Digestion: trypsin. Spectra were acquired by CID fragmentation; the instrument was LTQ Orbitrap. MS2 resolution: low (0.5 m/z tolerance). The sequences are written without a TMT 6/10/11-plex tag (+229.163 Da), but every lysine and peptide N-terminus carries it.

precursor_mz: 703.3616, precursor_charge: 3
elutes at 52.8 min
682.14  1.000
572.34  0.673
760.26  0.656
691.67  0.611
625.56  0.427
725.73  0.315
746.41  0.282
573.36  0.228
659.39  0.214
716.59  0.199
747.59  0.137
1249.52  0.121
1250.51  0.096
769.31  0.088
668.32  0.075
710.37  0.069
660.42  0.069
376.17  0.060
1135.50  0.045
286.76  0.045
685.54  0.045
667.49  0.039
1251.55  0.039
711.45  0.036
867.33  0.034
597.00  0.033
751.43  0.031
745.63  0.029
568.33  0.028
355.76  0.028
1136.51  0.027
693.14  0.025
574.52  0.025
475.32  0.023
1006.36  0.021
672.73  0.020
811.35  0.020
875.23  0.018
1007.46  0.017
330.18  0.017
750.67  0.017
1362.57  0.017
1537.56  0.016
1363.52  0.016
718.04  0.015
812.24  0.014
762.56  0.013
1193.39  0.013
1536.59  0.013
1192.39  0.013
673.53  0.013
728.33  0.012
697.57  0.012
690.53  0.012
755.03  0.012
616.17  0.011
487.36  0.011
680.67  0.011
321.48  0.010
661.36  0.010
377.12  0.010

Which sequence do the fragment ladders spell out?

The precursor sits at m/z 703.3616 with charge 3+, so the neutral mass is 2107.063 Da.

y ladder, read from the C-terminal end, beginning with water plus a proton (19.018):
y1 376.17: +357.15 = K(+229.16)
y2 475.32: +99.15 = V
y3 572.34: +97.02 = P
y4 659.39: +87.05 = S
y5 746.41: +87.02 = S
Difference between MH+ and the last y ion: 1361.66 = an unread stretch

Take a proton (1.007) as the start and read the b series from the N-terminus:
b? 760.26: +759.25 = an unread stretch
b? 1006.36: +246.10 = possibly D + M, or F + V, or M(+15.99) + V
b? 1135.50: +129.14 = E
b? 1249.52: +114.02 = tentatively N, or G + G
b? 1362.57: +113.05 = L/I

What the steps support is [759.25][246.10]E[114.02]LSSPVK; they leave the rest open. I and L are not distinguished.

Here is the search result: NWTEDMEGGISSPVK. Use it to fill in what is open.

[TMT6plex]-NWTE weighs 759.375, for the gap of 759.25.
DM weighs 246.067, for the gap of 246.10.
GG weighs 114.043, for the gap of 114.02.
Whole peptide: calculated 2107.066 Da, measured 2107.063.

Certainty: confident, 99%
Peaks accounted for: b10++ 682.14 | y3 572.34 | b4 760.26 | b9++ 625.56 | b11++ 725.73 | y5 746.41 | y3 13C 573.36 | y4 659.39 | b11-H2O++ 716.59 | y5 13C 747.59 | b9 1249.52 | b9 13C 1250.51 | b12++ 769.31 | y4 13C 660.42 | y1 376.17 | b7 1135.50 | y3++ 286.76 | b14++ 867.33 | b8++ 597.00 | b7++ 568.33 | b7 13C 1136.51 | y2 475.32 | b6 1006.36 | b10-H2O++ 672.73 | b10 1362.57 | b10 13C 1363.52 | y1 13C 377.12